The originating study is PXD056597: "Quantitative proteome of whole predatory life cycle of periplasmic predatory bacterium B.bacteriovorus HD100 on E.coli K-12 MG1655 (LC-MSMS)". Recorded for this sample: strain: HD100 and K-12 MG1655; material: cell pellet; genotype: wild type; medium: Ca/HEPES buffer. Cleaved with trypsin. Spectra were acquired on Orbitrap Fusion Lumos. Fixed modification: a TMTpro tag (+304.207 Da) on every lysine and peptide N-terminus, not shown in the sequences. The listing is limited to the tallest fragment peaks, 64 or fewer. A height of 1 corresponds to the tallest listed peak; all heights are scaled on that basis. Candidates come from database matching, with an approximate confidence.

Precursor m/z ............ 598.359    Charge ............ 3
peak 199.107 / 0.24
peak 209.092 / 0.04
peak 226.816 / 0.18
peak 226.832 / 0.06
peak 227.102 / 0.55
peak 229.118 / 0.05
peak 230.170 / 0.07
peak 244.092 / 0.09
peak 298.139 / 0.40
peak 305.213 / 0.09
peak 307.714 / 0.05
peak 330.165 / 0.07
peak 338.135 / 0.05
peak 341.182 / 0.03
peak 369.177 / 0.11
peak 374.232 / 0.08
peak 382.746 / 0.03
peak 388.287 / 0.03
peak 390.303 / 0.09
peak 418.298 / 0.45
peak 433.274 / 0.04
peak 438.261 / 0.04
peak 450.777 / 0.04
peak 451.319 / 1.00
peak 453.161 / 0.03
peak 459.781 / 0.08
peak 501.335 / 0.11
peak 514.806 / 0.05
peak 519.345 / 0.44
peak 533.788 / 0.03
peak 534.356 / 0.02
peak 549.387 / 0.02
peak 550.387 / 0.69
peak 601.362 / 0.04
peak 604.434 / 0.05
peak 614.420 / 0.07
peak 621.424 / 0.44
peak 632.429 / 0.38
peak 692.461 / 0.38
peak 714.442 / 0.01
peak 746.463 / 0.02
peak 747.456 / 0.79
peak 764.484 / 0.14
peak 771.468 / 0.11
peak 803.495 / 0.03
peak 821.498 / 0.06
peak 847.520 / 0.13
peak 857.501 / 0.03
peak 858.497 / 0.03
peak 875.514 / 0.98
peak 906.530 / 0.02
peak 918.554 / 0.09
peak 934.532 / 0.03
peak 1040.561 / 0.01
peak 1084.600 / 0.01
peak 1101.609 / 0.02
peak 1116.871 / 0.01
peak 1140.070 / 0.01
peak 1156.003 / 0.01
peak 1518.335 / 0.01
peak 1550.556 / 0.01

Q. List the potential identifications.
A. ITLDQPEAAVK
P(correct): 99%

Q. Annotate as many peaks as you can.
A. 451.319 y1+ | 550.387 y2+ | 621.424 y3+ | 692.461 y4+ | 821.498 y5+ | 918.554 y6+ | 459.781 y6++ | 418.298 b1+ | 519.345 b2+ | 632.429 b3+ | 747.456 b4+ | 875.514 b5+ | 1101.609 b7+ | 803.495 y5-H2O+ | 450.777 y6-H2O++ | 514.806 y7-H2O++ | 501.335 b2-H2O+ | 614.420 b3-H2O+ | 857.501 b5-H2O+ | 390.303 a1+ | 604.434 a3+ | 847.520 a5+ | 199.107 PE-CO internal | 209.092 PE-H2O internal | 227.102 PE internal | 229.118 LD internal | 244.092 DQ internal | 298.139 PEA internal | 330.165 TLD internal | 369.177 PEAA internal | 305.213 cleaved tag | 858.497 b5-H2O+ isotope

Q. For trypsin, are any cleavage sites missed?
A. It has none.

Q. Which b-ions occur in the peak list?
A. b1, b2, b3, b4, b5 and b7.